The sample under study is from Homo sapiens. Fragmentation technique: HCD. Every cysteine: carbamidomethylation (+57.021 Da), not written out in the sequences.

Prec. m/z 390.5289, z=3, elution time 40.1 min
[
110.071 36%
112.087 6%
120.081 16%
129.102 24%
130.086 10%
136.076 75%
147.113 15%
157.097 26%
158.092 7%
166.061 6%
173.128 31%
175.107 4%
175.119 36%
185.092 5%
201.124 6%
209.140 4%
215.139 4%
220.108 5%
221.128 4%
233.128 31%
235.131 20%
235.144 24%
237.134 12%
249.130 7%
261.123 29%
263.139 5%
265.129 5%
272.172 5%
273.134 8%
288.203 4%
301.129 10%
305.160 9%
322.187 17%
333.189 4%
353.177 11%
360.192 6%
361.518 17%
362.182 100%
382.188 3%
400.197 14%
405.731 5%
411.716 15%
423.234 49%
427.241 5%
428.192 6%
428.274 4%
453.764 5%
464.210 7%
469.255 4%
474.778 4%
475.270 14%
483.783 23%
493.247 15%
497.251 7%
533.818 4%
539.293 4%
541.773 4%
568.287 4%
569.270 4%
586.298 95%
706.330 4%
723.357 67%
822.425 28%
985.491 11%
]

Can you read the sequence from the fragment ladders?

Precursor neutral mass is 1168.565 Da (m/z 390.5289, charge state 3+).

y ladder from the C-terminus, baseline water + proton = 19.018:
y1 175.119: +156.101 = R
y2 322.187: +147.068 = F
y3 423.234: +101.047 = T
y4 586.298: +163.064 = Y
y5 723.357: +137.059 = H
y6 822.425: +99.068 = V
y7 985.491: +163.066 = Y
Spacing between the final y ion and MH+: 184.08 = a gap that fits P + S (order open)

Combined: {184.08}YVHYTFR. These steps give only the mass of each gap.

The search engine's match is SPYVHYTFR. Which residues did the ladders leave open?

Gap 184.08 -> SP (184.085)
Whole peptide: calculated 1168.567 Da, measured 1168.565.

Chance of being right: 99%
Peak assignments:
mz,ion
110.071,imm H
112.087,imm R-NH3
120.081,imm F
136.076,imm Y
157.097,a2
158.092,y1-NH3
175.119,y1
185.092,b2
209.140,internal-VH-CO
233.128,internal-PY-CO
235.144,internal-YV-CO
237.134,internal-VH
261.123,internal-PY
263.139,internal-YV
273.134,internal-HY-CO
301.129,internal-HY
305.160,y2-NH3
322.187,y2
353.177,y5-H2O++
360.192,internal-PYV
361.518,y8+++
362.182,y5++
400.197,internal-YVH
411.716,y6++
423.234,y3
493.247,y7++
497.251,internal-PYVH
541.773,y8++
568.287,y4-H2O
569.270,y4-NH3
586.298,y4
706.330,y5-NH3
723.357,y5
822.425,y6
985.491,y7